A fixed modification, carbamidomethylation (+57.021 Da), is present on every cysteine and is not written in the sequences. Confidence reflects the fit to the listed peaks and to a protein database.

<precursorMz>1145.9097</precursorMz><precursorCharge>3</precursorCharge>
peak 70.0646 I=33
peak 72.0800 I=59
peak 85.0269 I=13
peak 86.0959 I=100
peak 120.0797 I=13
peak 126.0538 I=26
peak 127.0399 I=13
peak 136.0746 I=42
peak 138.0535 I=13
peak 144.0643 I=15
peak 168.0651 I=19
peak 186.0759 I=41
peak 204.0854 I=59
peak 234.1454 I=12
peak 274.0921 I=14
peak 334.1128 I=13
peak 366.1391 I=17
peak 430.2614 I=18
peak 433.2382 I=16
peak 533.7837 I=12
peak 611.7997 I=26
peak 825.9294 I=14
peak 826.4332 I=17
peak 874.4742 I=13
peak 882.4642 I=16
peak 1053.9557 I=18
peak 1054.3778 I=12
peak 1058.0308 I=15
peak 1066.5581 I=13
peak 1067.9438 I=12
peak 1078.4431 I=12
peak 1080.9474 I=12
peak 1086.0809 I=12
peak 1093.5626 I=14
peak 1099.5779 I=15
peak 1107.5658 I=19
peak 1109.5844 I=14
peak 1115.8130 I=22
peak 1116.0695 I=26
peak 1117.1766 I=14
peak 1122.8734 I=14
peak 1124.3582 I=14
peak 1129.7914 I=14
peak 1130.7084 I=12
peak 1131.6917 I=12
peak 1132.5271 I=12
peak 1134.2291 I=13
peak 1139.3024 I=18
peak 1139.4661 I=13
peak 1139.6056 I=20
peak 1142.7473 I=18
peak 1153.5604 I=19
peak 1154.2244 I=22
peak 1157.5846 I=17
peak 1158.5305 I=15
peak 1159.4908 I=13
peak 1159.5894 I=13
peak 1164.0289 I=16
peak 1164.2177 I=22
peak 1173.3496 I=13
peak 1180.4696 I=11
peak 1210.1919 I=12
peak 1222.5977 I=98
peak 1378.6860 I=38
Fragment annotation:
234.1454,y2
433.2382,y4
1222.5977,y11
611.7997,y11^2
1378.6860,y13
1066.5581,b10
533.7837,b10^2
825.9294,b15^2
882.4642,b16^2
1058.0308,b19^2
1107.5658,b20^2
70.0646,immonium P
72.0800,immonium V
86.0959,immonium L/I
120.0797,immonium F
136.0746,immonium Y
826.4332,b15^2 M+1
Match: SAIRDNNPVVVLENELMYGVPFELSSEAQSK - 0.90
Mods: none; Elemental formula: C150H239N39O51S; Mass error: +1.3 ppm; Bond coverage: 8 of 30; Neutral mass: 3434.707 Da; Residues whose order the peaks leave open: S1-V10, V11-E15, M17-Y18, P21-E27, A28-Q29, S30-K31

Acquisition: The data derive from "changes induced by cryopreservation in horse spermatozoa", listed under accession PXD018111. Sample origin: Equus caballus. The study examines how cryopreservation changes the proteome of stallion spermatozoa. It uses a split-sample design: each ejaculate was divided into a fresh aliquot and a frozen-thawed aliquot. Samples were pooled per stallion before LC-MS/MS proteomics. Recorded for this sample: material: spermatozoa; method: UHPLC-Q-TOF MS/MS, positive mode. Proteins were cut into peptides with trypsin. Dissociation method: CID.